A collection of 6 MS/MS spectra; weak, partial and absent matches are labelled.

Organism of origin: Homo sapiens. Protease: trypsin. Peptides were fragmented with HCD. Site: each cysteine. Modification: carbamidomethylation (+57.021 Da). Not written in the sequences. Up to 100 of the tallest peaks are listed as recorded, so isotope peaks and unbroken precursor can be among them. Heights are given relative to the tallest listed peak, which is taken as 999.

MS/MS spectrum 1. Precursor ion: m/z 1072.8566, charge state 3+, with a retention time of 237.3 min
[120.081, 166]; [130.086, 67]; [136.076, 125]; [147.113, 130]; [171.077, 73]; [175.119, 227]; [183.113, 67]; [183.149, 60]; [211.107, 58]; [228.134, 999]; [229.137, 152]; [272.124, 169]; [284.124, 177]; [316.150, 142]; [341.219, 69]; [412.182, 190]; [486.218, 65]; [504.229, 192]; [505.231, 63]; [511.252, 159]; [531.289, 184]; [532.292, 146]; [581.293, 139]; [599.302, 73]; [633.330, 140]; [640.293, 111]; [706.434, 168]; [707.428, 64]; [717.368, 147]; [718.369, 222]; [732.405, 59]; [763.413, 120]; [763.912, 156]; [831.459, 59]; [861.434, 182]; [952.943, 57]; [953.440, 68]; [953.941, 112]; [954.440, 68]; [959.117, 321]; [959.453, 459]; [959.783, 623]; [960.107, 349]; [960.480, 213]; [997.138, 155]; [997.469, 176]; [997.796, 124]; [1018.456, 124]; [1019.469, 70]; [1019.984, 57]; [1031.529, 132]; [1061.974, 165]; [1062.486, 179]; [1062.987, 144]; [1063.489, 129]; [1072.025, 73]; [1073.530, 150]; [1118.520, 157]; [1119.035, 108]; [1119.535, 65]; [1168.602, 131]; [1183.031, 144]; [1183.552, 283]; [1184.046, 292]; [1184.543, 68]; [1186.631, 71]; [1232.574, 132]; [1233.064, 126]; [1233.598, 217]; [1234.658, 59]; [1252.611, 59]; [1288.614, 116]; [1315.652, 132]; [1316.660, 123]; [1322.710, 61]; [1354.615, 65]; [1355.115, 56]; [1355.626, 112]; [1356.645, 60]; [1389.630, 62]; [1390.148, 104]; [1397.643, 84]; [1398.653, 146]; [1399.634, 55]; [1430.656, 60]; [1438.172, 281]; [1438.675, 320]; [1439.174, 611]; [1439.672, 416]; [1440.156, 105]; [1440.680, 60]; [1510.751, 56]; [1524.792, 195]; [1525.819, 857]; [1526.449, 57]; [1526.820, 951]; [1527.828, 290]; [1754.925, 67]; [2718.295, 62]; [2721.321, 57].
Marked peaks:
175.119 → y1
633.330 → y6
732.405 → y7
861.434 → y8
1031.529 → y10
1168.602 → y11
952.943 → y18^2+
1018.456 → y19^2+
1061.974 → y20^2+
1118.520 → y21^2+
1183.031 → y22^2+
1232.574 → y23^2+
1389.630 → y26^2+
1438.172 → y27^2+
959.117 → y27^3+
228.134 → b2
341.219 → b3
211.107 → b2-NH3
1233.598 → b23-H2O^2+
1355.626 → b26-NH3^2+
284.124 → int. PAD
412.182 → int. PADQ
511.252 → int. PADQV
640.293 → int. PADQVE
120.081 → imm(F)
229.137 → b2 iso1
953.440 → y18^2+ iso1
953.941 → y18^2+ iso2
954.440 → y18^2+ iso3
959.453 → y27^3+ iso1
959.783 → y27^3+ iso2
1438.675 → y27^2+ iso1
1439.174 → y27^2+ iso2
1439.672 → y27^2+ iso3
Match: LNIPADQVELSMGMSADFQHAVEVGSTNVR picked at isotope +1 - high, 90%
PTMs: none

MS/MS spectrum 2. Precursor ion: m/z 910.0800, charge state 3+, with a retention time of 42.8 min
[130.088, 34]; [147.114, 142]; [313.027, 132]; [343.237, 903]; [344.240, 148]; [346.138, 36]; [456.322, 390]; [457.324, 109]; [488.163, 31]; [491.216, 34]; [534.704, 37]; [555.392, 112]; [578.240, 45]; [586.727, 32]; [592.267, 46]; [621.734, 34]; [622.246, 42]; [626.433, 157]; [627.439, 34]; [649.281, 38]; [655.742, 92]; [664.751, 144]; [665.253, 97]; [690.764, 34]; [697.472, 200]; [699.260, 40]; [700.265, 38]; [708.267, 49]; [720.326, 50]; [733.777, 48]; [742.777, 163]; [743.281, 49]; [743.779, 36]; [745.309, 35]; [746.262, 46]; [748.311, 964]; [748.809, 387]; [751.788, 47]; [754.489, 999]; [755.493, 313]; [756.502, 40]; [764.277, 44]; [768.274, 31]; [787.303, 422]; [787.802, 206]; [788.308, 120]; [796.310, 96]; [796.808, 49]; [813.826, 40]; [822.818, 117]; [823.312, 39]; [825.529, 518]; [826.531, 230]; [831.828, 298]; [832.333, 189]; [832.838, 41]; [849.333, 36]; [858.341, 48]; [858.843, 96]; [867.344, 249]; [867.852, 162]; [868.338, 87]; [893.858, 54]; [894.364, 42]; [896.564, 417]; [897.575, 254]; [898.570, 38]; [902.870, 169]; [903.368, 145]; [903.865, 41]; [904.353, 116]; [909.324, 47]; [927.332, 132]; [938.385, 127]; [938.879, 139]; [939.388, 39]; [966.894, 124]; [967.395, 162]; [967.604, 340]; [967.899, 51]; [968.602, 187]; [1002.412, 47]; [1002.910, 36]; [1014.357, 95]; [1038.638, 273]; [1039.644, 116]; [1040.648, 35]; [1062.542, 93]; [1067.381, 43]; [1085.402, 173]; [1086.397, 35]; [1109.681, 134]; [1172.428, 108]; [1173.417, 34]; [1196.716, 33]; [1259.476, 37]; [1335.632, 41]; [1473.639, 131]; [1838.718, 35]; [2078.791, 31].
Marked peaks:
147.114 → y1
343.237 → y3
456.322 → y4
555.392 → y5
626.433 → y6
697.472 → y7
754.489 → y8
825.529 → y9
896.564 → y10
967.604 → y11
1038.638 → y12
1109.681 → y13
1196.716 → y14
1062.542 → y25^2+
130.088 → y1-NH3
344.240 → y3 iso1
457.324 → y4 iso1
627.439 → y6 iso1
755.493 → y8 iso1
756.502 → y8 iso2
826.531 → y9 iso1
897.575 → y10 iso1
968.602 → y11 iso1
1039.644 → y12 iso1
1040.648 → y12 iso2
Match: (ac)-SGGGSCGGGGSYSASSSSSAAAAAGAAVLPVK - high, 90%
PTMs: acetylation on the N-terminus
Precursor mass error: -8.2 ppm

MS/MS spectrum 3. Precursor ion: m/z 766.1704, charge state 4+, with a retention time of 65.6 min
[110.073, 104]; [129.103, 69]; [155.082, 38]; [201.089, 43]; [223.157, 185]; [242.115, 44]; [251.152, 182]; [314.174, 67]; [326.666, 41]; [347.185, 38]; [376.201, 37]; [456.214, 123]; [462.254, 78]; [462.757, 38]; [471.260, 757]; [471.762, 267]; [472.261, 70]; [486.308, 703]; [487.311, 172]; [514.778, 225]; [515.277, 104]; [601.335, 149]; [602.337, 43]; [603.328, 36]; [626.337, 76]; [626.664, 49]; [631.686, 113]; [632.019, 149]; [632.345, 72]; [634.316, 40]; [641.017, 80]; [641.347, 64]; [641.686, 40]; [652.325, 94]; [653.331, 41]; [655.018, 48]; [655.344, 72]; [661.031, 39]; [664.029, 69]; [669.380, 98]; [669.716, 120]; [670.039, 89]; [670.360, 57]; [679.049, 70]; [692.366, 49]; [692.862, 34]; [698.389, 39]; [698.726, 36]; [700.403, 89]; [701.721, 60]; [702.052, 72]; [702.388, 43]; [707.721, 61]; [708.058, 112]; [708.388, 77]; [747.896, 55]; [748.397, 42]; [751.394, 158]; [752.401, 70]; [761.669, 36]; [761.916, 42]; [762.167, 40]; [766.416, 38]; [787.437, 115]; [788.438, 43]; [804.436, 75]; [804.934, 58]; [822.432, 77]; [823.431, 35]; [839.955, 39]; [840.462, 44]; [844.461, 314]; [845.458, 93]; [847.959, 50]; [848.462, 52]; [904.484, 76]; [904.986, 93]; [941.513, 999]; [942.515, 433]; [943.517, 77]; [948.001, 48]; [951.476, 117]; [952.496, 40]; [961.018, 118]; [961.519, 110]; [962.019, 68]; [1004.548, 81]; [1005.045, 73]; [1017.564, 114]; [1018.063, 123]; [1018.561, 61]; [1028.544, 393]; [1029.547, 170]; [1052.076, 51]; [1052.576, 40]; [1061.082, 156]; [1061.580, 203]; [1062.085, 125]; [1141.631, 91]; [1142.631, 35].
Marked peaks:
486.308 → y4
601.335 → y5
700.403 → y6
787.437 → y7
844.461 → y8
941.513 → y9
471.260 → y9^2+
1028.544 → y10
514.778 → y10^2+
1141.631 → y11
251.152 → b2
652.325 → b5
326.666 → b5^2+
751.394 → b6
376.201 → b6^2+
822.432 → b7
951.476 → b8
747.896 → b13^2+
804.436 → b14^2+
839.955 → b15^2+
904.484 → b16^2+
961.018 → b17^2+
641.017 → b17^3+
1017.564 → b18^2+
1061.082 → b19^2+
707.721 → b19^3+
462.254 → y9-H2O^2+
347.185 → b3-H2O
634.316 → b5-H2O
1052.076 → b19-H2O^2+
223.157 → a2
761.669 → prec-H2O^4+
761.916 → prec-NH3^4+
155.082 → int. PG
201.089 → int. AE
242.115 → int. SPG
314.174 → int. IAE
456.214 → int. PGSVD
110.073 → imm(H)
462.757 → y9-H2O^2+ iso1
471.762 → y9^2+ iso1
472.261 → y9^2+ iso2
487.311 → y4 iso1
515.277 → y10^2+ iso1
602.337 → y5 iso1
641.347 → b17^3+ iso1
641.686 → b17^3+ iso2
653.331 → b5 iso1
708.058 → b19^3+ iso1
708.388 → b19^3+ iso2
748.397 → b13^2+ iso1
752.401 → b6 iso1
762.167 → prec-NH3^4+ iso1
788.438 → y7 iso1
804.934 → b14^2+ iso1
823.431 → b7 iso1
840.462 → b15^2+ iso1
845.458 → y8 iso1
904.986 → b16^2+ iso1
942.515 → y9 iso1
943.517 → y9 iso2
961.519 → b17^2+ iso1
962.019 → b17^2+ iso2
1018.063 → b18^2+ iso1
1018.561 → b18^2+ iso2
1029.547 → y10 iso1
1052.576 → b19-H2O^2+ iso1
1061.580 → b19^2+ iso1
1062.085 → b19^2+ iso2
1142.631 → y11 iso1
Match: HINTWVAEKTEGKIAELLSPGSVDPLTR - very high, 99%
PTMs: none
Precursor mass error: +9.2 ppm

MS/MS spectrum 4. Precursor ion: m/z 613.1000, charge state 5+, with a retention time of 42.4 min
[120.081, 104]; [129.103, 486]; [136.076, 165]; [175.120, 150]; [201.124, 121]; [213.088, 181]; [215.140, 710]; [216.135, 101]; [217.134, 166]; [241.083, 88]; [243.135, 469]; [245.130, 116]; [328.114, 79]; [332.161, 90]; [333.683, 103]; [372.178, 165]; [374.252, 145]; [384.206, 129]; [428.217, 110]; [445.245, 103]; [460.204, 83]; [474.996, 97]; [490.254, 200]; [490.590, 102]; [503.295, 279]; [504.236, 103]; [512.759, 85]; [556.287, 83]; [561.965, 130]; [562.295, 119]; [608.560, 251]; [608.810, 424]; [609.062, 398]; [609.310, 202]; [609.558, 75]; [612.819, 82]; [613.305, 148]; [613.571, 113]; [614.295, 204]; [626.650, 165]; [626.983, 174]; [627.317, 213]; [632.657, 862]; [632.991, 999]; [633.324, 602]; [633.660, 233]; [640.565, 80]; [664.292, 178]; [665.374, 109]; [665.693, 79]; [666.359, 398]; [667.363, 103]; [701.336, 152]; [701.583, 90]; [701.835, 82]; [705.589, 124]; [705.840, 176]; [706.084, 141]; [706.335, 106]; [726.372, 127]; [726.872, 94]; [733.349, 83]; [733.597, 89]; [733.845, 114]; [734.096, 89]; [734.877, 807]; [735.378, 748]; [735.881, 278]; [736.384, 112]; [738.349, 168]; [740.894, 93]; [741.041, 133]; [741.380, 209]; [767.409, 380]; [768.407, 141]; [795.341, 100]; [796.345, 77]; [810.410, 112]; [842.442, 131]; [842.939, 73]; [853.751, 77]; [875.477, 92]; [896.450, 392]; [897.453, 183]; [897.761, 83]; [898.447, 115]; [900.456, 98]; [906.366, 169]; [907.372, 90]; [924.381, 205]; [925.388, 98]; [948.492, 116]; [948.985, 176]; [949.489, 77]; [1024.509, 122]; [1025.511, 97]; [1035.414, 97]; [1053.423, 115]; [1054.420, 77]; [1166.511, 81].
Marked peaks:
175.120 → y1
374.252 → y3
503.295 → y4
666.359 → y5
333.683 → y5^2+
767.409 → y6
384.206 → y6^2+
896.450 → y7
1024.509 → y8
512.759 → y8^2+
734.877 → y12^2+
490.254 → y12^3+
842.442 → y14^2+
561.965 → y14^3+
632.657 → y16^3+
853.751 → y22^3+
243.135 → b2
372.178 → b3
1166.511 → b10
215.140 → a2
201.124 → int. SL
213.088 → int. DP
216.135 → int. SK
217.134 → int. PF-CO
245.130 → int. PF
328.114 → int. DPD
332.161 → int. PFS
428.217 → int. PDSK
445.245 → int. PFSL
460.204 → int. KDTD
120.081 → imm(F)
136.076 → imm(Y)
490.590 → y12^3+ iso1
562.295 → y14^3+ iso1
632.991 → y16^3+ iso1
633.324 → y16^3+ iso2
633.660 → y16^3+ iso3
667.363 → y5 iso1
735.378 → y12^2+ iso1
735.881 → y12^2+ iso2
736.384 → y12^2+ iso3
768.407 → y6 iso1
842.939 → y14^2+ iso1
897.453 → y7 iso1
1025.511 → y8 iso1
Match: LEEMGFKDTDPDSKPFSLQETYEAKR - high, 90%
PTMs: none
Precursor mass error: +8.2 ppm

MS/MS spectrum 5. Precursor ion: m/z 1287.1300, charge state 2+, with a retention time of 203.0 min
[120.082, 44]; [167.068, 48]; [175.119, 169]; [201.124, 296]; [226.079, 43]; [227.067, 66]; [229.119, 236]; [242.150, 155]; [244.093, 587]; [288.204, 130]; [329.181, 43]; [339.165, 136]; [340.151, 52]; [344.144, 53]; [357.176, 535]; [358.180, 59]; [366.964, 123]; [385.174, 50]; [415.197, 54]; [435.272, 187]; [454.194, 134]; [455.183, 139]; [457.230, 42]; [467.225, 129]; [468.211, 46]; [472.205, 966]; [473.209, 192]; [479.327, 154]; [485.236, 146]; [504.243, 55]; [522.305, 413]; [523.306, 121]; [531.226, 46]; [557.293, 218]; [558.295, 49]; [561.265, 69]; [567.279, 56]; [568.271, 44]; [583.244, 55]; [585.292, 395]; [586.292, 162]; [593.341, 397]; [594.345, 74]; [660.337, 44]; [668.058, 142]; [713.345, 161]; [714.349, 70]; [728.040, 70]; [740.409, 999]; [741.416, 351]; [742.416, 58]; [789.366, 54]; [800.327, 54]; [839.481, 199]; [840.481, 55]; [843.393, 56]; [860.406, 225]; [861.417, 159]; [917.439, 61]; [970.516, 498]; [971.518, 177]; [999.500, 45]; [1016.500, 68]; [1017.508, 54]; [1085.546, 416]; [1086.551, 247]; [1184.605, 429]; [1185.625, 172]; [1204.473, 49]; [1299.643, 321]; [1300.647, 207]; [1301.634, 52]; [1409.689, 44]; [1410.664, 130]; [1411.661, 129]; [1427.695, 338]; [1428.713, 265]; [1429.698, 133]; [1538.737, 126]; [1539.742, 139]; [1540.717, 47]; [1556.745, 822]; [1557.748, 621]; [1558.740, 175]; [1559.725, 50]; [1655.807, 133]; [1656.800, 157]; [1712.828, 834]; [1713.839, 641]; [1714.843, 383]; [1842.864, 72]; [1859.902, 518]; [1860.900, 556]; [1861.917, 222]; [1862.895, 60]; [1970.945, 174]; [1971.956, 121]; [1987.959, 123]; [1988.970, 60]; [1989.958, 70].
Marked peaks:
175.119 → y1
288.204 → y2
435.272 → y3
522.305 → y4
593.341 → y5
740.409 → y6
839.481 → y7
970.516 → y8
1085.546 → y9
1184.605 → y10
1299.643 → y11
1427.695 → y12
1556.745 → y13
1655.807 → y14
1712.828 → y15
1859.902 → y16
229.119 → b2
357.176 → b3
472.205 → b4
585.292 → b5
1409.689 → y12-H2O
1410.664 → y12-NH3
1538.737 → y13-H2O
1842.864 → y16-NH3
339.165 → b3-H2O
340.151 → b3-NH3
454.194 → b4-H2O
455.183 → b4-NH3
567.279 → b5-H2O
201.124 → a2
329.181 → a3
557.293 → a5
242.150 → int. IQ
244.093 → int. QD
120.082 → imm(F)
358.180 → b3 iso1
473.209 → b4 iso1
523.306 → y4 iso1
558.295 → a5 iso1
586.292 → b5 iso1
594.345 → y5 iso1
741.416 → y6 iso1
742.416 → y6 iso2
840.481 → y7 iso1
971.518 → y8 iso1
1086.551 → y9 iso1
1300.647 → y11 iso1
1411.661 → y12-NH3 iso1
1539.742 → y13-H2O iso1
1557.748 → y13 iso1
1558.740 → y13 iso2
1656.800 → y14 iso1
1713.839 → y15 iso1
1714.843 → y15 iso2
1860.900 → y16 iso1
1861.917 → y16 iso2
Match: DIQDLKFGVEQDVDMVFASFIR picked at isotope +1 - high, 90%
PTMs: none

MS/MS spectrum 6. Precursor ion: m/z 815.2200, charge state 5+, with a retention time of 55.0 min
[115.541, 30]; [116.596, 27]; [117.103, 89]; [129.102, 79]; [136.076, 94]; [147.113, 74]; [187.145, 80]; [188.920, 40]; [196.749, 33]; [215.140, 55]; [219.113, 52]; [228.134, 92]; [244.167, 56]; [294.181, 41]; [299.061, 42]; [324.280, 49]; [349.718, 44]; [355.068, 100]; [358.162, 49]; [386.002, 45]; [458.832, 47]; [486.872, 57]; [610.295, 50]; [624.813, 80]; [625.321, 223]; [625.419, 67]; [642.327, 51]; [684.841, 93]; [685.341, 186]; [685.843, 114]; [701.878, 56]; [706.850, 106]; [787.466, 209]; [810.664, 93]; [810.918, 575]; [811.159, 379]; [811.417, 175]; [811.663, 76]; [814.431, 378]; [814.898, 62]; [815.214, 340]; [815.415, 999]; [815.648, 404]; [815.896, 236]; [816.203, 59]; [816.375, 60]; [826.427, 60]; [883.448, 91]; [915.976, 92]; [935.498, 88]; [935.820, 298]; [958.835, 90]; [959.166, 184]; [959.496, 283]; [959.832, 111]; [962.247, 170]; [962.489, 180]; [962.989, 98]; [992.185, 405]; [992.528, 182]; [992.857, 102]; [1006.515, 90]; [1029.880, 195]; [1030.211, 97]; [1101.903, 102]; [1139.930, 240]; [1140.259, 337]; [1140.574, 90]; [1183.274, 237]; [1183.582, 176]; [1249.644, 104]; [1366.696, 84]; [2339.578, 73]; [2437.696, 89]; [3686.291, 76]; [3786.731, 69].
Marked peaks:
147.113 → y1
244.167 → y2
883.448 → y22^3+
935.498 → y24^3+
959.166 → y25^3+
992.185 → y26^3+
1029.880 → y27^3+
1139.930 → y30^3+
228.134 → b2
129.102 → y1-H2O
358.162 → int. LED
136.076 → imm(Y)
959.496 → y25^3+ iso1
959.832 → y25^3+ iso2
992.528 → y26^3+ iso1
992.857 → y26^3+ iso2
1030.211 → y27^3+ iso1
1140.259 → y30^3+ iso1
Match: VQGGALEDSQLVAGVAFKKTFSYAGFEMQPKKYHN(deam)PK - very low, 30%; alternatively VQGGALEDSQ(deam)LVAGVAFKKTFSYAGFEMQPKKYHNPK - very low, 25%; alternatively VQGGALEDSQLVAGVAFKKTFSYAGFEMQ(deam)PKKYHNPK - very low, 20%; alternatively VQGGALEDSQLVAGVAFKKTFSYAGFEMQPKKYHNPK picked at isotope +1 - very low, 15%